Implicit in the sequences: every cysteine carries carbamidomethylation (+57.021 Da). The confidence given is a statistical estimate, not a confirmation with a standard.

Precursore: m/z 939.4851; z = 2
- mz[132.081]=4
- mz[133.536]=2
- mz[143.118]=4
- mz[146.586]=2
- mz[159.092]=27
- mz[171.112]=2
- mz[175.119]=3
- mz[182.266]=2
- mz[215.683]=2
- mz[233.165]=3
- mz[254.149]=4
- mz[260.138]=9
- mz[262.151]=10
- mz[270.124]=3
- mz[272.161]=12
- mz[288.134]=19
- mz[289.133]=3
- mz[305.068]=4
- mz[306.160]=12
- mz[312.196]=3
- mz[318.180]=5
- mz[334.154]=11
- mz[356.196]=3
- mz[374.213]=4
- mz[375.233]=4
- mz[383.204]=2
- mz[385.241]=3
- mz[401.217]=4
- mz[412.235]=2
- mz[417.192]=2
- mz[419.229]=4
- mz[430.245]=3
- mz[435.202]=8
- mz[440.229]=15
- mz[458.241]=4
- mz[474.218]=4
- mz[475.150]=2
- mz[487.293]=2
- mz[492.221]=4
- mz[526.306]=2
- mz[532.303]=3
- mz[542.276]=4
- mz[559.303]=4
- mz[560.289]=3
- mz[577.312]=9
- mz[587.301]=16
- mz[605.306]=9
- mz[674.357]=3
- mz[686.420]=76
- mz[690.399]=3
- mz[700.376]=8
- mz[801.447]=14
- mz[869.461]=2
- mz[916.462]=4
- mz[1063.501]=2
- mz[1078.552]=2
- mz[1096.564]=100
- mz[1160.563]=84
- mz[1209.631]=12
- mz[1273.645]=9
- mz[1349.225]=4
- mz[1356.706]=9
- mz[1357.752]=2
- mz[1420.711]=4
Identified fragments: y1 +R = 175.12 | y2 +S = 262.15 | y3 +I = 375.23 | y6 +PTL = 686.42 | y7 +D = 801.45 | y8 +D = 916.46 | y9 +M[Oxidation] = 1063.50 | y10 +P = 1160.56 | y11 +I = 1273.65 | y12 +F = 1420.71 | b2 +GL = 171.11 | b3 +T = 272.16 | b4 +W = 458.24 | b5 +F = 605.31 | y10-CH4SO = 1096.56 | b3-H2O = 254.15 | b4-H2O = 440.23 | b5-H2O = 587.30 | b6-H2O = 700.38 | a2 = 143.12 | a4 = 430.25 | a5 = 577.31 | internal TW-CO = 260.14 | internal TW-H2O = 270.12 | internal TW = 288.13 | internal WF-CO = 306.16 | internal WF = 334.15 | internal LTW-H2O = 383.20 | internal LTW = 401.22 | internal TWF-H2O = 417.19 | internal TWF = 435.20 | internal PM[Oxidation]DD = 475.15 | imm(W) = 159.09
Match: GLTWFIPM[Oxidation]DDPTLISR [high, 90%]
Modified residues: oxidation on M8
Elemental formula: C86H132N20O25S
Calculated mass: 1876.9393 Da
Error: +8.7 ppm
Explained intensity: 82%
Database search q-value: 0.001
Neutral mass: 1876.956 Da

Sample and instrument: The study asks whether oil-rich, desiccation-tolerant tubers of yellow nutsedge accumulate a seed-like proteome. Proteomes of four stages of tuber development, in five replicates, were compared with roots and leaves. A lipid-droplet enriched fraction was also analysed. Recorded for this sample: organism: Cyperus esculentus var. sativus. The protease here was trypsin. Setup: Q Exactive HF, HCD.